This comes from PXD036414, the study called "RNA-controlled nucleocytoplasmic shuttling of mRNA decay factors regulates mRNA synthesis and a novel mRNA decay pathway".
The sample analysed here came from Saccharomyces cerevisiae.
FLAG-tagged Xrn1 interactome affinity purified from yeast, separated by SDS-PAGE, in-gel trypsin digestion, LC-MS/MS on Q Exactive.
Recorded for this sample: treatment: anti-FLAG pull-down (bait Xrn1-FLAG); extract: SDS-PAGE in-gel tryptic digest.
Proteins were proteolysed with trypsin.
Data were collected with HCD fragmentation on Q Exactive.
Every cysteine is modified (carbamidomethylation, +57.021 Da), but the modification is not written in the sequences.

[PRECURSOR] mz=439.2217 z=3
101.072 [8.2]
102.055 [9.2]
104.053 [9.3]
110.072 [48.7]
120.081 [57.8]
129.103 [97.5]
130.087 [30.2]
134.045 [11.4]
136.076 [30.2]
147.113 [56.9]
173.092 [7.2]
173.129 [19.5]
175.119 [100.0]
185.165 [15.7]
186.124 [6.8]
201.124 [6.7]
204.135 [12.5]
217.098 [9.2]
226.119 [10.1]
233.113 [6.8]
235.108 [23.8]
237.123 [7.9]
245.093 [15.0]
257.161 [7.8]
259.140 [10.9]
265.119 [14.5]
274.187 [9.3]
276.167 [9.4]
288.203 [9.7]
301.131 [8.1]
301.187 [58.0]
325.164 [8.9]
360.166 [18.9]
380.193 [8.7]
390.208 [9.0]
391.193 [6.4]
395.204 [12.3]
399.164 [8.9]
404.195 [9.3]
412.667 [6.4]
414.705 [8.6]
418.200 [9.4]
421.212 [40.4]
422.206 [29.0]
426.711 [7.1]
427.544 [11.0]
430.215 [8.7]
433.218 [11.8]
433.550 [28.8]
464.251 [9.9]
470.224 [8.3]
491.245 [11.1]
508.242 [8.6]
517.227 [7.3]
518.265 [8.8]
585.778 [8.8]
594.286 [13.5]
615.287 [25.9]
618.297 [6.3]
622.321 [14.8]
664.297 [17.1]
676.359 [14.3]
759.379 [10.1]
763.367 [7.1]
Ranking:
1) KNWQHSAYPGK (near certain)
Explained intensity: 45%; Backbone bonds with an ion: 8 of 10; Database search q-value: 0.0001; Species: Saccharomyces cerevisiae
Identified fragments: [(147.113, "y1"), (204.135, "y2"), (301.187, "y3"), (464.251, "y4"), (622.321, "y6"), (759.379, "y7"), (380.193, "y7²⁺"), (594.286, "y10²⁺"), (391.193, "b6²⁺"), (426.711, "b7²⁺"), (508.242, "b8²⁺"), (129.103, "y1-H2O"), (130.087, "y1-NH3"), (186.124, "y2-H2O"), (518.265, "y5-NH3"), (585.778, "y10-NH3²⁺"), (226.119, "b2-NH3"), (763.367, "b6-H2O"), (418.200, "b7-NH3²⁺"), (433.218, "precursor-H2O³⁺"), (433.550, "precursor-NH3³⁺"), (101.072, "immonium Q"), (110.072, "immonium H"), (136.076, "immonium Y")]